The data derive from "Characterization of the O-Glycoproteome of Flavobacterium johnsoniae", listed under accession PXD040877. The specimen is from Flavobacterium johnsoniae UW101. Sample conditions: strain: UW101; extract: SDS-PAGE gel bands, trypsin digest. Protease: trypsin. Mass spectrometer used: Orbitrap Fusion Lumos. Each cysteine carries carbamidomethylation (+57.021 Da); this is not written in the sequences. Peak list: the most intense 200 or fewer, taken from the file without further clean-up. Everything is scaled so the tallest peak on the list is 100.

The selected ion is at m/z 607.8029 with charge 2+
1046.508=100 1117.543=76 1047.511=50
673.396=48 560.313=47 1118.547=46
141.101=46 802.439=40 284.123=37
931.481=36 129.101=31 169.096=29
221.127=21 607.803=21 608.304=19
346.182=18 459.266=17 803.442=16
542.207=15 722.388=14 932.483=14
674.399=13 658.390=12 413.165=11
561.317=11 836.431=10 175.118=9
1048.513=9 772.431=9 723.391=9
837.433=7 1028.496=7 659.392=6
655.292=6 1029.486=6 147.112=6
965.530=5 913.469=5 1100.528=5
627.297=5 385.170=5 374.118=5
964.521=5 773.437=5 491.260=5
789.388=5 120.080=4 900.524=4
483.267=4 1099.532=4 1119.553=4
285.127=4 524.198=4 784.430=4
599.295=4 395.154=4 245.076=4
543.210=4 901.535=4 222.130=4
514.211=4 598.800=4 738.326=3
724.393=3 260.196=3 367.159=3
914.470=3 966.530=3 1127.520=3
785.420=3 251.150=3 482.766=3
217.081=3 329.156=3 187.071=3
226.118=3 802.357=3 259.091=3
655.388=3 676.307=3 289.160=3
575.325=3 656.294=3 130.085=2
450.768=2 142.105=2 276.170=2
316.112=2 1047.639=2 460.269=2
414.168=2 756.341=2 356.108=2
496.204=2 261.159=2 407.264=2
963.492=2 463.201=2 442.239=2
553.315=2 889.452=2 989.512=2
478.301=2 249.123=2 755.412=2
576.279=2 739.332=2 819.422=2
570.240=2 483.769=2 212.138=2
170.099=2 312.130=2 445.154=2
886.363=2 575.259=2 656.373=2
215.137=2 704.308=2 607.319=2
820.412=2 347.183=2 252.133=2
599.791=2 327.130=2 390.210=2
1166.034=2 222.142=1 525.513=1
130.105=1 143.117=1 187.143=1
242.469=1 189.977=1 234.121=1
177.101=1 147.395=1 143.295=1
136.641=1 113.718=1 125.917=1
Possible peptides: {"PADEELTLGNR": "99%"}
Precursor error: -2.2 ppm; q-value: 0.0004; Organism: Flavobacterium johnsoniae; Measured neutral mass: 1213.591 Da; Stretches of unproven order: none
Fragment matches: 175.118 (y1), 289.160 (y2), 346.182 (y3), 459.266 (y4), 560.313 (y5), 673.396 (y6), 802.439 (y7), 931.481 (y8), 1046.508 (y9), 1117.543 (y10), 169.096 (b2), 284.123 (b3), 413.165 (b4), 542.207 (b5), 655.292 (b6), 756.341 (b7), 329.156 (y3-17), 442.239 (y4-17), 655.388 (y6-18), 656.373 (y6-17), 784.430 (y7-18), 785.420 (y7-17), 913.469 (y8-18), 1028.496 (y9-18), 1029.486 (y9-17), 1099.532 (y10-18), 1100.528 (y10-17), 395.154 (b4-18), 524.198 (b5-18), 738.326 (b7-18), 141.101 (a2), 385.170 (a4), 514.211 (a5), 627.297 (a6), 598.800 (prec-18^2+), 607.803 (prec^2+), 187.071 (internal-AD), 187.143 (internal-LT-28), 215.137 (internal-LT), 217.081 (internal-DE-28), 245.076 (internal-DE), 259.091 (internal-EE), 316.112 (internal-ADE), 356.108 (internal-DEE-18), 374.118 (internal-DEE), 445.154 (internal-ADEE), 142.105 (a2 iso1), 170.099 (b2 iso1), 285.127 (b3 iso1), 347.183 (y3 iso1), 414.168 (b4 iso1), 460.269 (y4 iso1), 543.210 (b5 iso1), 561.317 (y5 iso1), 608.304 (prec^2+ iso1), 656.294 (b6 iso1), 674.399 (y6 iso1), 739.332 (b7-18 iso1), 803.442 (y7 iso1), 914.470 (y8-18 iso1), 932.483 (y8 iso1), 1047.511 (y9 iso1), 1048.513 (y9 iso2), 1118.547 (y10 iso1), 1119.553 (y10 iso2)